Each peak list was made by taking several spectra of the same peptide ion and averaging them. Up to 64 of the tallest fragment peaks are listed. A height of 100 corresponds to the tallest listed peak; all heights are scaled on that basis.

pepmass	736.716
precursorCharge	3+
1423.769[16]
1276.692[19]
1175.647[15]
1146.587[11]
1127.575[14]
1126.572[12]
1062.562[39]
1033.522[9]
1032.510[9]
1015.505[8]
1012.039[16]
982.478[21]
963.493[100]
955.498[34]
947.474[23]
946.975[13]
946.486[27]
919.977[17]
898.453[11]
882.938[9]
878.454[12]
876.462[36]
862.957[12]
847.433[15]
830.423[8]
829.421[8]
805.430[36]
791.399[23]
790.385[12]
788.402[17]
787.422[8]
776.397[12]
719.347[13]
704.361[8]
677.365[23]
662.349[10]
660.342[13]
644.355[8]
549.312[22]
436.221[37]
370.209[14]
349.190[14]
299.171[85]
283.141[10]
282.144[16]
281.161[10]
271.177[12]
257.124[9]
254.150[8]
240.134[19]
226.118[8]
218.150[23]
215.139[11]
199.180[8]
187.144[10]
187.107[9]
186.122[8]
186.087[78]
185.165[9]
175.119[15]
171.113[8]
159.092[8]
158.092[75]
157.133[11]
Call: NALAN[Deamidated]N[Deamidated]GKFTLVSAQQLSMAK - 99%
Formula: C95H158N26O32S
Backbone bonds with an ion: 15 of 20
Order taken from the database: N1-A2, N5-K8, A20-K21
Peak labels:
- 218.150: y2 +AK
- 349.190: y3 +M
- 436.221: y4 +S
- 549.312: y5 +L
- 677.365: y6 +Q
- 805.430: y7 +Q
- 876.462: y8 +A
- 963.493: y9 +S
- 1062.562: y10 +V
- 1175.647: y11 +L
- 1276.692: y12 +T
- 1423.769: y13 +F
- 919.977: y17++
- 955.498: y18++ +A
- 1012.039: y19++ +L
- 186.087: b2 +NA
- 299.171: b3 +L
- 370.209: b4 +A
- 1146.587: b11
- 830.423: b16++
- 660.342: y6-NH3
- 787.422: y7-H2O
- 788.402: y7-NH3
- 946.975: y18-NH3++
- 281.161: b3-H2O
- 282.144: b3-NH3
- 878.454: b17-NH3++
- 158.092: a2
- 271.177: a3
- 186.122: internal GK
- 187.107: internal VS
- 187.144: internal TL-CO
- 215.139: internal TL
- 257.124: internal QQ
- 947.474: y18-NH3++ 13C

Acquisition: Sample organism: Escherichia coli. The experiment used HCD for fragmentation.